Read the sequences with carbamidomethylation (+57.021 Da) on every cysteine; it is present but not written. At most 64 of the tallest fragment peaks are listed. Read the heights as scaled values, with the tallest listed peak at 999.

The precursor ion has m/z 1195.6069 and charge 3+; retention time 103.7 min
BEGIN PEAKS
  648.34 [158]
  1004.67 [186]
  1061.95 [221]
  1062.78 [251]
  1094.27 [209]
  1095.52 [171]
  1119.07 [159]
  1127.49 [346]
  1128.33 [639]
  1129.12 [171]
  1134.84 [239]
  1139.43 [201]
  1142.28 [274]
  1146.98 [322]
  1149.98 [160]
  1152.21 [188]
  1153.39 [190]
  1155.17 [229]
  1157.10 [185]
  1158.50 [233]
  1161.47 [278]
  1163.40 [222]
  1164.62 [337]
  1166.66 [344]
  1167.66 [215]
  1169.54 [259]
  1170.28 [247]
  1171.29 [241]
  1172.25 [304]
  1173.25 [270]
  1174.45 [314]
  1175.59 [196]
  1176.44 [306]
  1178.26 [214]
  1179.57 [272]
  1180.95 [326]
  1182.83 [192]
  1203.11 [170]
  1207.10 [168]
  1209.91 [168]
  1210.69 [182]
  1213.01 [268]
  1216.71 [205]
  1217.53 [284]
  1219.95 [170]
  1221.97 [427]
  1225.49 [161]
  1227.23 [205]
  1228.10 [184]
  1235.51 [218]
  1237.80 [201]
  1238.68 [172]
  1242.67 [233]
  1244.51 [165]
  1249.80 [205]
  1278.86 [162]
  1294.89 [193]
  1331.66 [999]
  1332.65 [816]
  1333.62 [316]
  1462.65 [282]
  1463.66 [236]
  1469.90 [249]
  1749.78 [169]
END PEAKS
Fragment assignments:
m/z 648.34: y5
m/z 1004.67: y8 +EQV
m/z 1331.66: y11 +PTE
m/z 1462.65: y12 +M
m/z 1172.25: y31³⁺
m/z 1061.95: b20²⁺
m/z 1127.49: b21²⁺ +M
m/z 1176.44: b22²⁺ +P
m/z 1217.53: y10-NH3 or b23-H2O²⁺
m/z 1332.65: y11 13C
m/z 1463.66: y12 13C
Candidates, best first:
* AKGGEEPLPEGLFWLLVTGQMPTEEQVSWLSR [60%]
* another sequence or form [40%]
Observed mass: 3583.799 Da

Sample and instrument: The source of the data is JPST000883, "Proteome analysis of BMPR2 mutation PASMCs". The sample under study is from Mus musculus. Recorded for this sample: material: pulmonary artery smooth muscle cells; treatment: hypoxia. Proteins were subjected to digestion with trypsin. Source instrument: Orbitrap Fusion ETD. Fragments were measured at unit resolution, so match them within 0.5 m/z.